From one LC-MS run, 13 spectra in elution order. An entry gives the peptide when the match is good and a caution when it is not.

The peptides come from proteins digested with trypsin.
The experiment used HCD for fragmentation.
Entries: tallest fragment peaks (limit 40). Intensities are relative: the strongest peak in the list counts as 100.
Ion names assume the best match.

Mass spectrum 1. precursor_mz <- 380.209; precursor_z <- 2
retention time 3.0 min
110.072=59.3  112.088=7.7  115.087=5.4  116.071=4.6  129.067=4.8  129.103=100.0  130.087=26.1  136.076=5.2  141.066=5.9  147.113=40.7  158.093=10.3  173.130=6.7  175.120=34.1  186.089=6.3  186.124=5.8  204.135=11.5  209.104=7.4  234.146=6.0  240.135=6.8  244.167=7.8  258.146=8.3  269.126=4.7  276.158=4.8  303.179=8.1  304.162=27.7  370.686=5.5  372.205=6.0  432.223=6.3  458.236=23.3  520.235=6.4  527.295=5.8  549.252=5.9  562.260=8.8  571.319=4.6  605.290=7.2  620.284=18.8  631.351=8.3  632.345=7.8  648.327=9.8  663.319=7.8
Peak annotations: y1 at 175.120, y3 at 303.179, y4 at 432.223, y6 at 631.351, b2 at 129.067, y1-NH3 at 158.093, imm(R-NH3) at 112.088
Top hit: GAAKEAGR (0.50); alternatively AGGGTLAGR (0.05)

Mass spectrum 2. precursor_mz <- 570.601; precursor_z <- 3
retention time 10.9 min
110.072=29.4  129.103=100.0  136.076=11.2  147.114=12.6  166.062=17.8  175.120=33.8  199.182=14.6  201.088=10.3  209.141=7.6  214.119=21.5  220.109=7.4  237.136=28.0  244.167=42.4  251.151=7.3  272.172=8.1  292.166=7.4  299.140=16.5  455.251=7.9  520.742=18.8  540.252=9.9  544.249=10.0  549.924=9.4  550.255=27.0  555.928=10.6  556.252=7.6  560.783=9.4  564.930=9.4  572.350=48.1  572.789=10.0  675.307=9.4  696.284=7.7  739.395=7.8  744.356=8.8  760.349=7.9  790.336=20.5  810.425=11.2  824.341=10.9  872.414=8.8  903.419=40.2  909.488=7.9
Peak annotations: no assignments
Top hit: unassigned

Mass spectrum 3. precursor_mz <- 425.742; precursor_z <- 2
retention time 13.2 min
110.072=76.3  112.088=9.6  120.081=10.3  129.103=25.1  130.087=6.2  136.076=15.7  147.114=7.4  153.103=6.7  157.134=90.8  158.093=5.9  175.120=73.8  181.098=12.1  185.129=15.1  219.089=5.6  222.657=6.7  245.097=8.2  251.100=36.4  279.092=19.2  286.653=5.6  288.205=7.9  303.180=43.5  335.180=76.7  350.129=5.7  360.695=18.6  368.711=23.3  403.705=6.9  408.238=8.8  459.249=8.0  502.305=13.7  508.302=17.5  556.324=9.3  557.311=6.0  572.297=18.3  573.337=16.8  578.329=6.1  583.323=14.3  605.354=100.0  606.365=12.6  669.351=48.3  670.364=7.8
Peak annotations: no assignments
Top hit: unidentified

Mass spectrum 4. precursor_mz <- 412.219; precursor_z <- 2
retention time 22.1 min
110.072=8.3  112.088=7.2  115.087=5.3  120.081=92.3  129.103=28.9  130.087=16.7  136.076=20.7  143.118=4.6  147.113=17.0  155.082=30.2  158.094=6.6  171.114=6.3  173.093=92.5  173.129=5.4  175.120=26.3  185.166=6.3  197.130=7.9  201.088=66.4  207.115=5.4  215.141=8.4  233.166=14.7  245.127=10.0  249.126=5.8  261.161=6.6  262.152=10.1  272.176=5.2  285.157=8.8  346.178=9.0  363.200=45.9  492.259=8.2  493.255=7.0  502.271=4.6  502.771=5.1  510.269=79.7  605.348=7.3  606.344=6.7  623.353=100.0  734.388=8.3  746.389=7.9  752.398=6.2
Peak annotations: y1 at 175.120, y2 at 262.152, y3 at 363.200, y4 at 510.269, y5 at 623.353, y6 at 752.398, b2 at 201.088, y1-NH3 at 158.094, y2-NH3 at 245.127, y3-NH3 at 346.178, y4-H2O at 492.259, y5-H2O at 605.348, y6-H2O at 734.388, a2 at 173.093, internal-LF-CO at 233.166, internal-FT at 249.126, internal-LF at 261.161, imm(R-NH3) at 112.088, imm(F) at 120.081
Top hit: AELFTSR (0.98)
Modified residues: none
Monoisotopic mass: 822.4236 Da
Explained intensity: 74%
Backbone bonds with an ion: 6 of 6

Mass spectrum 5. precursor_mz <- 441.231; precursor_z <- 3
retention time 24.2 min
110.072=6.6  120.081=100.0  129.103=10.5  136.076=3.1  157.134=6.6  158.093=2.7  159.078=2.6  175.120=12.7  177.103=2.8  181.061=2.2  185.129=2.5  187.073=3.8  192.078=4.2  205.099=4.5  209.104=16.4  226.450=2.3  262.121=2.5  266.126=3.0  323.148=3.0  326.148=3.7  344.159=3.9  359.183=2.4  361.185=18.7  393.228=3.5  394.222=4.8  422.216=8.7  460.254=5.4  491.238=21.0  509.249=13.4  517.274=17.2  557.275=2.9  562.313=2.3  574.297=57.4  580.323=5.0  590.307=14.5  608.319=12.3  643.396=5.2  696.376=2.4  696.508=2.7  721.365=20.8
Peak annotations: no assignments
Top hit: none found

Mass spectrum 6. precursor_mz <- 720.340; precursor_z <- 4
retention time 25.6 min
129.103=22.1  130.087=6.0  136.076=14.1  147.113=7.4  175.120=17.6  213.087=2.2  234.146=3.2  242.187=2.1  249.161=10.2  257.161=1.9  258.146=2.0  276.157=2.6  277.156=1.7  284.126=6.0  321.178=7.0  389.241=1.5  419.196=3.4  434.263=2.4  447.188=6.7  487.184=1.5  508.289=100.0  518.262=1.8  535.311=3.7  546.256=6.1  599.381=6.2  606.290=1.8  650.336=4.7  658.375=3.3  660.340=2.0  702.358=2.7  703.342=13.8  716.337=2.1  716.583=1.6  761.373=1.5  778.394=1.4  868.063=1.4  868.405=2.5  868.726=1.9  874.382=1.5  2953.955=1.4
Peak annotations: no assignments
Top hit: no reliable match

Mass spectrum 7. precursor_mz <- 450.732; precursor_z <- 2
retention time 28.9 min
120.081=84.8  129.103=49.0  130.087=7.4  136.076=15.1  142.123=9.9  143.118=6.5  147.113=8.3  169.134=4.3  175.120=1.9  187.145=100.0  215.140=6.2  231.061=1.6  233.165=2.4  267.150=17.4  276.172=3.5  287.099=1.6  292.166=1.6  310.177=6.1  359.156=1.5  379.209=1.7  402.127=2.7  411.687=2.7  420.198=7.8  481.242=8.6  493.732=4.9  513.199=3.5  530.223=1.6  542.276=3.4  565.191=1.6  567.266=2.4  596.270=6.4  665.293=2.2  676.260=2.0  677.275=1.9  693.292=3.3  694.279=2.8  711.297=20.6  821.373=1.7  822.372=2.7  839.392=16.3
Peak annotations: y1 at 147.113, y2 at 310.177, y4 at 481.242, b2 at 292.166, y1-H2O at 129.103, y1-NH3 at 130.087, imm(Y) at 136.076
Top hit: KYQGNYK (0.70)

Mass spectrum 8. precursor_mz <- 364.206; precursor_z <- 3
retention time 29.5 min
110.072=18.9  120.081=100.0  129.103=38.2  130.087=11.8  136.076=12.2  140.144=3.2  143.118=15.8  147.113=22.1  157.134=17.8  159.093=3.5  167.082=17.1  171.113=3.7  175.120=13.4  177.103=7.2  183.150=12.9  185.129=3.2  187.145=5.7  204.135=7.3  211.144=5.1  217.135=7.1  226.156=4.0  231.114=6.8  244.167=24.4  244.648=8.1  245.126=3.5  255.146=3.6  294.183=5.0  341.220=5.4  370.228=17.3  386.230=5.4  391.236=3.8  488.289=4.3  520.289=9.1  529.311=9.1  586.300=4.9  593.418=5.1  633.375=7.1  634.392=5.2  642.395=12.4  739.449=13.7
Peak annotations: no assignments
Top hit: no confident match

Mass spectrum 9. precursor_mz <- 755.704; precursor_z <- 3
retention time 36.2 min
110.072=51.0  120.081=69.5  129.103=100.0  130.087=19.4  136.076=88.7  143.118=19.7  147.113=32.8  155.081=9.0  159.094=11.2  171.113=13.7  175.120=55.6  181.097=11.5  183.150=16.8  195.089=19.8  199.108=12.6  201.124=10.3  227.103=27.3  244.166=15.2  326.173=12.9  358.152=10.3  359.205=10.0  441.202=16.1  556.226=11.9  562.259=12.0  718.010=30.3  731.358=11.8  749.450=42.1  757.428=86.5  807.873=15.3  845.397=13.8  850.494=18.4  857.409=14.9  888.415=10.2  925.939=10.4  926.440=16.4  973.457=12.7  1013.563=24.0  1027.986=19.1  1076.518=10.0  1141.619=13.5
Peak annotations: no assignments
Top hit: unassigned

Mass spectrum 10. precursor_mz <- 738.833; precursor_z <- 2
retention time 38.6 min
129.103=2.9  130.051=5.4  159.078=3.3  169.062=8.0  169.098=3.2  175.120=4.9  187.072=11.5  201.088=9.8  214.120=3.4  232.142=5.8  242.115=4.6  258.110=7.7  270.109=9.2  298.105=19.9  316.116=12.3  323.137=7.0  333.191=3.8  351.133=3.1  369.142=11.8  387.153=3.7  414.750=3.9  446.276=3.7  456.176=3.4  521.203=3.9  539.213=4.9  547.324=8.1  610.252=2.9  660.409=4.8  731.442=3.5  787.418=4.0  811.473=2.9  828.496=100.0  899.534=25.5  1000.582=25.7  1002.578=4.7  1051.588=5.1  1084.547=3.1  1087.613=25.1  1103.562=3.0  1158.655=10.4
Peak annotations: y1 at 175.120, y2 at 232.142, b2 at 187.072, b3 at 316.116, b2-H2O at 169.062, b3-H2O at 298.105, a2 at 159.078
Top hit: EGEPFWESPWGR (0.35)
Probably co-isolated: EGEASTAPALTLTGR, 2+, precursor 737.38. Ions: y3 at 333.191, b4 at 387.153, y5 at 547.324, y6 at 660.409, y7 at 731.442, y8 at 828.496, y9 at 899.534, y10 at 1000.582, y11 at 1087.613, y12 at 1158.655

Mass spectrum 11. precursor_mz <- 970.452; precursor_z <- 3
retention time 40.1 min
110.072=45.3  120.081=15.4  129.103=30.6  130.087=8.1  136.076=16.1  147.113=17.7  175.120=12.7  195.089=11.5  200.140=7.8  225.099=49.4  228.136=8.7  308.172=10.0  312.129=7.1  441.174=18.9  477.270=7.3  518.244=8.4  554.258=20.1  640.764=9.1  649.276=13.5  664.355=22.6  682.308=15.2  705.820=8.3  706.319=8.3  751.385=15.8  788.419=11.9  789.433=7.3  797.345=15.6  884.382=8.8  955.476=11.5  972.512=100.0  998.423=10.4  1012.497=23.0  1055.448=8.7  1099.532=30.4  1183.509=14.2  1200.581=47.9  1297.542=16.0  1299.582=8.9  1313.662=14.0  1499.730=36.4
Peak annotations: no assignments
Top hit: not identified

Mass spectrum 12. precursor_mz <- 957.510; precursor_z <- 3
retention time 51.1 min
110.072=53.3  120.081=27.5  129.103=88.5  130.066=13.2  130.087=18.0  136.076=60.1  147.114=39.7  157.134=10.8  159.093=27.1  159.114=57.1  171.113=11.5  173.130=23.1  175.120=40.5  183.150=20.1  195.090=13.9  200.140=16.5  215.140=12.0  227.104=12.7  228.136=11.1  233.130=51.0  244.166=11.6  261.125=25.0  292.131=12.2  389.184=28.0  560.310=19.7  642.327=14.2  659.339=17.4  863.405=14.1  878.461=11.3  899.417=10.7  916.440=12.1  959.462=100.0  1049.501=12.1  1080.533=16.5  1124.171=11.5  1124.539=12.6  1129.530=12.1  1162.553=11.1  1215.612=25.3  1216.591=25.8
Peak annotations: no assignments
Top hit: no reliable match

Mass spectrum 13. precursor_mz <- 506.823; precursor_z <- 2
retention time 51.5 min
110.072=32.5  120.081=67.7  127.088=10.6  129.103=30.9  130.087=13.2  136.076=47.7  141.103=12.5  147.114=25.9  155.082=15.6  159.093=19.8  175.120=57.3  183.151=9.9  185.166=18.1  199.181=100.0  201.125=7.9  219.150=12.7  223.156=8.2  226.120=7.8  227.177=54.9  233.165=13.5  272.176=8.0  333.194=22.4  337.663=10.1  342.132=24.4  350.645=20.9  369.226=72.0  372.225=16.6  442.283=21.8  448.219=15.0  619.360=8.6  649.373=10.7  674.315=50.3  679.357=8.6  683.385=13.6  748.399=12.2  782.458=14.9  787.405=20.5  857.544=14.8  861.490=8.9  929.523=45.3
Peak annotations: no assignments
Top hit: no peptide assigned